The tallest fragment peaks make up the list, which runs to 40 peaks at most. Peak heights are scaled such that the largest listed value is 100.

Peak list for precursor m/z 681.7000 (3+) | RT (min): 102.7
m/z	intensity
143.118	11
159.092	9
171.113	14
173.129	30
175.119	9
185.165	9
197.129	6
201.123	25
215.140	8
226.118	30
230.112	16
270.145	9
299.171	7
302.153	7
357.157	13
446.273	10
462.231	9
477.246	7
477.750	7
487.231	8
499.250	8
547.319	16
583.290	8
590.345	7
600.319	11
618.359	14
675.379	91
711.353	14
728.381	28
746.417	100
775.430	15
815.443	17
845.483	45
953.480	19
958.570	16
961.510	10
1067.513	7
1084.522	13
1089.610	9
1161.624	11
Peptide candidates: {"VAMANIQPQMLVAGATSIAR via the M+1 peak": "high, 90%"}
PTMs: none
Theoretical neutral mass: 2041.0813 Da
Share of listed intensity explained: 81%
Backbone bonds with an ion: 14 of 19
Order taken from the database: V1-A2, A4-N5, P8-Q9, S17-A19
Identified fragments: 746.42 (y8) | 675.38 (y7) | 845.48 (y9) | 173.13 (internal SI-28) | 226.12 (internal QP) | 728.38 (b7) | 201.12 (internal SI) | 953.48 (b9) | 958.57 (y10) | 547.32 (y5) | 230.11 (internal GAT) | 618.36 (y6) | 171.11 (b2) | 711.35 (b7-17) | 357.16 (internal PQM) | 1084.52 (b10) | 600.32 (b6) | 143.12 (a2) | 446.27 (y4) | 1089.61 (y11) | 175.12 (y1) | 487.23 (b5) | 583.29 (b6-17) | 1067.51 (b10-17) | 299.17 (internal ANI) | 302.15 (b3)

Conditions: The origin of the sample is Homo sapiens. Sample details: material: cultured cells; fraction: HILIC fraction 8. The proteins underwent trypsin digestion. Tandem mass spectra were obtained by HCD.